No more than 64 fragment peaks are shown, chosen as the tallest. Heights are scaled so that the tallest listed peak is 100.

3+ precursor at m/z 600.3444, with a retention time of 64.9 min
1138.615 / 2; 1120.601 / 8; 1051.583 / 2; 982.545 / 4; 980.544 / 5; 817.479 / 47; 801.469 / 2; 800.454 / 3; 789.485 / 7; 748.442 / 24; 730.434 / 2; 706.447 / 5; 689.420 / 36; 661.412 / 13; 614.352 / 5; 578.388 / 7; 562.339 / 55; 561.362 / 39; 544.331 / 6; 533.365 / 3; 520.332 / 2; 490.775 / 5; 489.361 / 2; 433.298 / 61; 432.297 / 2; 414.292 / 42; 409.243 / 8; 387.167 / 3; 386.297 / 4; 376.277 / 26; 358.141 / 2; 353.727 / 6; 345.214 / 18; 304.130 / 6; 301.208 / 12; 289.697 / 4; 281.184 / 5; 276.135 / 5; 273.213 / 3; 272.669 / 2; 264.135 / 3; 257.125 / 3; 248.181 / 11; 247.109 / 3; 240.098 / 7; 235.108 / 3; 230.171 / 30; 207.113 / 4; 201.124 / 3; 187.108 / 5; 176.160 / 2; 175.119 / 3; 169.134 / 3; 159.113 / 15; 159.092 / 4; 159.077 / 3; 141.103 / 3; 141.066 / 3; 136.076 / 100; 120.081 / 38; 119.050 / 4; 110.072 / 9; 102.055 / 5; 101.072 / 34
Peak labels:
376.277	y1 +K(+229.16)
433.298	y2 +G
562.339	y3 +E
661.412	y4 +V
748.442	y5 +S
982.545	y7 +YA
301.208	b1 +(+229.16)-A
414.292	b2 +I
561.362	b3 +F
689.420	b4 +Q
817.479	b5 +Q
980.544	b6 +Y
1051.583	b7 +A
1138.615	b8 +S
544.331	y3-H2O
272.669	y3-H2O++
730.434	y5-H2O
801.469	y6-H2O
800.454	b5-NH3
1120.601	b8-H2O
273.213	a1
386.297	a2
533.365	a3
789.485	a5
141.066	internal AS-H2O
159.077	internal AS
159.113	internal SV-CO
187.108	internal SV
207.113	internal YA-CO
235.108	internal YA
257.125	internal QQ
276.135	internal FQ
101.072	immonium Q
102.055	immonium E
120.081	immonium F
136.076	immonium Y
230.171	intact tag
Suggested sequence: (+229.16)-AIFQQYASVEGK(+229.16)
Estimated probability: 99%
PTMs: a TMT 6/10/11-plex tag on the N-terminus and a TMT 6/10/11-plex tag on K12
Elemental formula: C77[13C]8H133N17[15N]2O23
Theoretical neutral mass: 1798.0031 Da
Mass error: +4.6 ppm
Matched intensity: 83%
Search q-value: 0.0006
Organism: Oreochromis niloticus
Residues whose order the peaks leave open: none

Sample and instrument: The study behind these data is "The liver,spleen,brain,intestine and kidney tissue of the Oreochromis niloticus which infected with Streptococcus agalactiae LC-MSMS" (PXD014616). Sample: Oreochromis niloticus niloticus. Recorded for this sample: fraction: 5. Digestion enzyme: trypsin. MS instrument: Q Exactive | fragmentation: HCD.